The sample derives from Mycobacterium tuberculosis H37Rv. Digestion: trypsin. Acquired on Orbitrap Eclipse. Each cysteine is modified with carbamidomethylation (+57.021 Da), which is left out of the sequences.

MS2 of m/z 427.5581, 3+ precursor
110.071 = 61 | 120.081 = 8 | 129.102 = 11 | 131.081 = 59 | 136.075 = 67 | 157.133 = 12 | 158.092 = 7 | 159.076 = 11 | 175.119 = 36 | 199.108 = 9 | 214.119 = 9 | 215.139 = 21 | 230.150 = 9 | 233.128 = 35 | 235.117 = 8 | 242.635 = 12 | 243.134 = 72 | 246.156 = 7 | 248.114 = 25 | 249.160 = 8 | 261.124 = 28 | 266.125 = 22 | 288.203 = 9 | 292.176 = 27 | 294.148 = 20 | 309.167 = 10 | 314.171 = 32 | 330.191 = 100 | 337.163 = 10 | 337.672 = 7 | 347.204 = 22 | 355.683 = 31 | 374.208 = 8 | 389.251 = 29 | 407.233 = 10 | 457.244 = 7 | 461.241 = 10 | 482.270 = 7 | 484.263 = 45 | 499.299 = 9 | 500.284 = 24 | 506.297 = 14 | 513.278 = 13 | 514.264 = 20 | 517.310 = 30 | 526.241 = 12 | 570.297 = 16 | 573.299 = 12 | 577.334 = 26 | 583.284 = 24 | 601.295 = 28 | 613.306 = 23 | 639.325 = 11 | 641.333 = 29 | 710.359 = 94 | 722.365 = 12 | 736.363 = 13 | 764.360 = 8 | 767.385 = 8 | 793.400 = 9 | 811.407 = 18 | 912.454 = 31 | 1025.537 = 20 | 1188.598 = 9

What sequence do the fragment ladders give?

Precursor m/z 427.5581, charge 3+, neutral mass 1279.652 Da.

y ladder, starting at 19.018 for water plus a proton, read from the C-terminus:
y1 175.119: +156.101 = R
y2 288.203: +113.084 = L/I
y3 389.251: +101.048 = T
y4 517.310: +128.059 = Q
Mass difference, last y ion to MH+: 763.35 = an open gap

b series read N-terminus first; origin at a proton (1.007):
b? 514.264: +513.257 = an open gap
b? 601.295: +87.031 = S
b? 764.360: +163.065 = Y

Sequence with mass gaps: <gap 513.257>SYQTLR. I and L are not distinguished.

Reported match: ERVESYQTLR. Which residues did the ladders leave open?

- ERVE: calculated 513.255, observed 513.257
The peptide's calculated mass is 1279.652 Da.

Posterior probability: 0.99
Marked peaks:
175.119 → y1
288.203 → y2
389.251 → y3
517.310 → y4
514.264 → b4
601.295 → b5
764.360 → b6
158.092 → y1-NH3
499.299 → y4-H2O
500.284 → y4-NH3
583.284 → b5-H2O
573.299 → a5
736.363 → a6
136.075 → immonium Y
Likely co-fragmented peptide: SAGAHPYLTTPEHTAR, 4+, precursor 427.97. Ions: b2 159.076, y2 246.156, y3 347.204, y4 484.263, y5 613.306, y6 710.359, y7 811.407, y8 912.454, y9 1025.537, y10 1188.598